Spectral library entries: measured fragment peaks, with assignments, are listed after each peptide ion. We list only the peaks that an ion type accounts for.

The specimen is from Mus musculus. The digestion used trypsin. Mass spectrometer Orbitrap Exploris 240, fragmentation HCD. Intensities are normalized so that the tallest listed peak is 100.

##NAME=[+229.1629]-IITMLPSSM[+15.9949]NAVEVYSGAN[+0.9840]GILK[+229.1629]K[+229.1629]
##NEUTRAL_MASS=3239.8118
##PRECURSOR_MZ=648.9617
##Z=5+
# m/z	int	ion
136.074	45	imm. Y
230.166	22	intact tag
343.248	13	b1
367.266	13	y2++
376.269	30	y1
423.807	20	y3++
456.329	9	b2
480.349	9	y4++
508.858	95	y5++
533.195	12	internal PSSM[+15.9949]N
539.366	19	b3-H2O
557.378	59	b3
557.861	16	y6-NH3++
566.370	43	y6++
604.230	24	internal PSSM[+15.9949]NA
630.399	48	y8++
660.418	14	a4
664.908	13	y9-H2O++
670.404	24	b4-H2O
673.915	43	y9++
688.414	100	b4
755.441	22	y10++
755.945	30	y10++ M+1
801.497	93	b5
869.497	11	y12++
Probability: 95%

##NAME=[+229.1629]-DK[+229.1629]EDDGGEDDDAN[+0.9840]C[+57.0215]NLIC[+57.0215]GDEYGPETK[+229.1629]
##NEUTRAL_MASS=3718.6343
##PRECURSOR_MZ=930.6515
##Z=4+
# m/z	int	ion
133.041	14	imm. C(cam)
136.074	19	imm. Y
230.166	16	intact tag
333.081	23	internal C[+57.0215]GD
345.192	9	b1
352.208	16	y4++
376.270	21	y1
462.121	8	internal DAN[+0.9840]C[+57.0215]
473.759	16	b4++
477.316	39	y2
531.271	33	b5++
588.347	8	y3-H2O
606.356	20	y3
652.812	25	b8++
703.407	59	y4
710.323	27	b9++
760.427	87	y5
767.836	36	b10++
816.342	8	b11-H2O++
825.348	100	b11++
860.866	49	b12++
909.374	8	b13-H2O++
918.379	65	b13++
923.487	27	y6
946.508	9	b4
998.393	23	b14++
1046.411	8	b15-H2O++
1046.906	11	b15-NH3++
1052.528	9	y7
1055.413	49	b15++
1061.533	20	b5
1111.955	16	b16++
1224.572	12	y9
1384.600	19	y10
Probability: 95%

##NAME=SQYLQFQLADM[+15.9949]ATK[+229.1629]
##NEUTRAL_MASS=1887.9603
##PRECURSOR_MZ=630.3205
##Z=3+
# m/z	int	ion
120.079	42	imm. F
136.074	27	imm. Y
199.068	15	b2-NH3
216.095	100	b2
230.167	42	intact tag
242.146	16	internal LQ
248.136	7	internal QF-CO
249.156	13	internal YL-CO
263.066	11	internal DM[+15.9949]
276.130	25	internal QF
277.150	10	internal YL
334.102	8	internal ADM[+15.9949]
376.270	58	y1
379.156	36	b3
389.213	9	internal LQF
404.187	9	internal QFQ
405.208	12	internal QYL
477.316	70	y2
492.238	11	b4
530.342	11	y3-H2O
548.352	59	y3
620.295	7	b5
746.412	31	y5-CH4SO
810.410	13	y5
817.448	27	y6-CH4SO
930.531	9	y7-CH4SO
Probability: 99%